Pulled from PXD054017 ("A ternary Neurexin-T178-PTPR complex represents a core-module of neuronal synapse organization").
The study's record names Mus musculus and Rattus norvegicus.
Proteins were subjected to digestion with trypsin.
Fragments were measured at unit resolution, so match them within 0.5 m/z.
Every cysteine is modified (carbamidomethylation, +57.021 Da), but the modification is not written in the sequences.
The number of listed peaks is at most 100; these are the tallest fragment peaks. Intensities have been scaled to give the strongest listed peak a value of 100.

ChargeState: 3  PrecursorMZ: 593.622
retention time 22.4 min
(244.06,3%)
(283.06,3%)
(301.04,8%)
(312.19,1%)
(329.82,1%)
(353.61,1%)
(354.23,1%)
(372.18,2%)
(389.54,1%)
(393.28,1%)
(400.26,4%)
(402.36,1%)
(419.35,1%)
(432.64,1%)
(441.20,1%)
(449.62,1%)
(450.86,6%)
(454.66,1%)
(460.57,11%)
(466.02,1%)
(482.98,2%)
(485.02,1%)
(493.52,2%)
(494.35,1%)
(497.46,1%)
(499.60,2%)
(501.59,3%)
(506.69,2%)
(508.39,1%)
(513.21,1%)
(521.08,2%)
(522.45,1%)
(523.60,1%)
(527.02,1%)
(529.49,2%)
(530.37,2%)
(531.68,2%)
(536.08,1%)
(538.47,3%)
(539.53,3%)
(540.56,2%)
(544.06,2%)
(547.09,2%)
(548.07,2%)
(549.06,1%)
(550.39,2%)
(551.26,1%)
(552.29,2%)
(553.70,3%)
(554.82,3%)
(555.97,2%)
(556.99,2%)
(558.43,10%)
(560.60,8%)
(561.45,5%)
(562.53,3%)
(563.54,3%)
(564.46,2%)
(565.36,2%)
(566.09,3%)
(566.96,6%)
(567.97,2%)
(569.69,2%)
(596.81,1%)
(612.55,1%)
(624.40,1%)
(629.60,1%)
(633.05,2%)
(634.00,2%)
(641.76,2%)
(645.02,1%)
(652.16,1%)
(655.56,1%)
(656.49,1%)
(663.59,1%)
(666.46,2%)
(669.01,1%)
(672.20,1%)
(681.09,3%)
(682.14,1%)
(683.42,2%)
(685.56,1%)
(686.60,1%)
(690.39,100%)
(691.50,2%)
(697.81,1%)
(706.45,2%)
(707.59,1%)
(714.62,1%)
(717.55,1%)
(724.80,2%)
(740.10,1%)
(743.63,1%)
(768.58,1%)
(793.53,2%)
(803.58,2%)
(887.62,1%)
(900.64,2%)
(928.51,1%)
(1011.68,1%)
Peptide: (fo)-TGGGVPGSSSPHPGTGSRR
Certainty: medium
Observed mass: 1777.844 Da
What each peak is:
ion	m/z
y9++	482.98
y13++	641.76
y14++	690.39
y14+++	460.57
b3	244.06
b4	301.04
y5-H2O	558.43
b4-H2O	283.06